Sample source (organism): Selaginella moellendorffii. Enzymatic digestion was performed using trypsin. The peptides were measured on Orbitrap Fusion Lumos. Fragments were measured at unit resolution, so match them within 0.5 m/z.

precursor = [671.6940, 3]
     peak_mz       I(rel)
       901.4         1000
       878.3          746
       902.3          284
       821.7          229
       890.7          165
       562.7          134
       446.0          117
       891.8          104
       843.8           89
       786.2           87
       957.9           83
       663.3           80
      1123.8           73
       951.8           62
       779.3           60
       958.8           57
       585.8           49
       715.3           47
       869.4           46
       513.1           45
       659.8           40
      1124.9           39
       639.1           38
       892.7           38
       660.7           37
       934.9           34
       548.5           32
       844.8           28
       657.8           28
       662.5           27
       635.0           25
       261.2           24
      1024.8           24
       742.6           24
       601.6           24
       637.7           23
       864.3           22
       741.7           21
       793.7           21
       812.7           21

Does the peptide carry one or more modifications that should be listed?
No modifications to list.

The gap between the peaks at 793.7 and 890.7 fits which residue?
A difference of 97.0 is observed; it matches proline (P), residue mass 97.1.

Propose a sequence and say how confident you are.
VLDEQRPGEVPDFVALTK
Assignment confidence: confident, 99%
Competing matches: nothing close

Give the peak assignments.
y(7)	793.7
y(8)	890.7
y(8)^2	446.0
y(13)^2	715.3
y(14)^2	779.3
y(15)^2	843.8
y(16)^2	901.4
y(17)^2	957.9
b(6)	741.7
b(9)	1024.8
b(9)^2	513.1
b(10)	1123.8
b(10)^2	562.7
b(7)-17	821.7
y(8) 13C	891.8
b(10) 13C	1124.9

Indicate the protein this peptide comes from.
Cytochrome P450-dependent monooxygenase (SELMODRAFT_87059, D8R852), residues 274 to 291 (not unique: other genes encoding it, 1).

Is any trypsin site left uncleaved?
No missed sites.

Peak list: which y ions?
y7, y8, y13, y14, y15, y16 and y17.

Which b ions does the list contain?
b6, b9 and b10.